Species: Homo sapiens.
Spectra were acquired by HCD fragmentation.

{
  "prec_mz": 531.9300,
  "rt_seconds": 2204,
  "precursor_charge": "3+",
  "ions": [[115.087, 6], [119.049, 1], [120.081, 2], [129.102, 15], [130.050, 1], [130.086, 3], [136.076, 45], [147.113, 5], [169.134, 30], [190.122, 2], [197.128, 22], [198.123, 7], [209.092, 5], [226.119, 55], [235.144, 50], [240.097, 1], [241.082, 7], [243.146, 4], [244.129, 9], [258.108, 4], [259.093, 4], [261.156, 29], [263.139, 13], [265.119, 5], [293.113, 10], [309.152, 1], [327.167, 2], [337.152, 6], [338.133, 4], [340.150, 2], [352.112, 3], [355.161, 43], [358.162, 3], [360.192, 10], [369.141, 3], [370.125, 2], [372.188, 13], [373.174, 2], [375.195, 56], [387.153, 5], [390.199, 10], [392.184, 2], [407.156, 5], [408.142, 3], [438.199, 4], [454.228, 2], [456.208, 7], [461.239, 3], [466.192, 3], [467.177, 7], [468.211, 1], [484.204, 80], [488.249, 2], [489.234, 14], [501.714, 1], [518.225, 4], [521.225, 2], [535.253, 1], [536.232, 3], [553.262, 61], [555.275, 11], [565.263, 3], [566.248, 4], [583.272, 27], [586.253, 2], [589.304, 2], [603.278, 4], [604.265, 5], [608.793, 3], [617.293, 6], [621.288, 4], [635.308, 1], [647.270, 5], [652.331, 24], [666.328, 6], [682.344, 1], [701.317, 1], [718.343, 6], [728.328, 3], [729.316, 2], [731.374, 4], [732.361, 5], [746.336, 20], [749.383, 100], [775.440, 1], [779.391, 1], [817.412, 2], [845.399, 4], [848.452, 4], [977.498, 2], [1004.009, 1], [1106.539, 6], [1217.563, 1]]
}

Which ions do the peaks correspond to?
129.102 (y1-H2O); 130.086 (y1-NH3); 136.076 (Imm-Y); 147.113 (y1); 169.134 (internal-VP-CO); 197.128 (internal-VP); 198.123 (internal-PQ-CO); 226.119 (internal-PQ); 235.144 (a2); 240.097 (internal-QE-H2O); 241.082 (internal-EE-H2O); 243.146 (y2-H2O); 244.129 (y2-NH3); 258.108 (internal-QE); 259.093 (internal-EE); 261.156 (y2); 263.139 (b2); 265.119 (internal-YE-CO); 293.113 (internal-YE); 337.152 (internal-PQE-H2O); 340.150 (internal-EEV-H2O); 355.161 (internal-PQE); 358.162 (internal-EEV); 360.192 (b3); 369.141 (internal-QEE-H2O); 372.188 (y3-H2O); 373.174 (y3-NH3); 375.195 (y6 2+); 387.153 (internal-QEE); 390.199 (y3); 392.184 (internal-VYE); 407.156 (internal-YEN); 454.228 (internal-VPQE); 484.204 (internal-PQEE); 488.249 (b4); 489.234 (internal-PVYE); 535.253 (y4-H2O); 536.232 (y4-NH3); 553.262 (y4); 583.272 (internal-PQEEV); 603.278 (internal-PVYEN); 608.793 (y10-H2O 2+); 617.293 (b5); 635.308 (y5-NH3); 652.331 (y5); 666.328 (y11 2+); 718.343 (a6); 728.328 (b6-H2O); 729.316 (b6-NH3); 731.374 (y6-H2O); 732.361 (y6-NH3); 746.336 (b6); 749.383 (y6); 817.412 (a7); 845.399 (b7); 848.452 (y7); 977.498 (y8); 1106.539 (y9); 1217.563 (y10-NH3)

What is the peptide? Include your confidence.
YVPQEEVPVYENK (prob. 99%)